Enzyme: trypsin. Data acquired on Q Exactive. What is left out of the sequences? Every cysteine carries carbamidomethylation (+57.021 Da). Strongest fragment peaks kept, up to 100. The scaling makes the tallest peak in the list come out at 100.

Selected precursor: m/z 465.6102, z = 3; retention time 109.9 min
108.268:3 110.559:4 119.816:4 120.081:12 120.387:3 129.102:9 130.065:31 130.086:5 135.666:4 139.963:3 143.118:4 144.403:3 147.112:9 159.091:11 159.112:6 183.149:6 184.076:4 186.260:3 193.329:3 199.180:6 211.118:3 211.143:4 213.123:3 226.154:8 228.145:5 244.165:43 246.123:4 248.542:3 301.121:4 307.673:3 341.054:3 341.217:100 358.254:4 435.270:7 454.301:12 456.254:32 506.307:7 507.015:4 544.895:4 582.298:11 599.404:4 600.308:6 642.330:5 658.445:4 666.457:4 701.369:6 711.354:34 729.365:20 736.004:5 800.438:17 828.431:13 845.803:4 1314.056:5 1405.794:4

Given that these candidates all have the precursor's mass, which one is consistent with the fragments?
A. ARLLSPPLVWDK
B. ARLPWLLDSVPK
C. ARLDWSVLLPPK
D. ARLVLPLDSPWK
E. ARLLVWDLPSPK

C. Totals of matched b and y ions: 2 for A, 3 for B, 10 for C, 2 for D and 3 for E.

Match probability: 99%
Fragment matches:
y1-H2O: 129.102
y1-NH3: 130.086
y1: 147.112
imm(W): 159.091
int. LP-CO: 183.149
b2-NH3: 211.118
int. LP: 211.143
y2-H2O: 226.154
b2: 228.145
y2: 244.165
y3: 341.217
y4: 454.301
b4: 456.254
b5: 642.330
y6: 666.457
a6: 701.369
b6-H2O: 711.354
b6: 729.365
a7: 800.438
b7: 828.431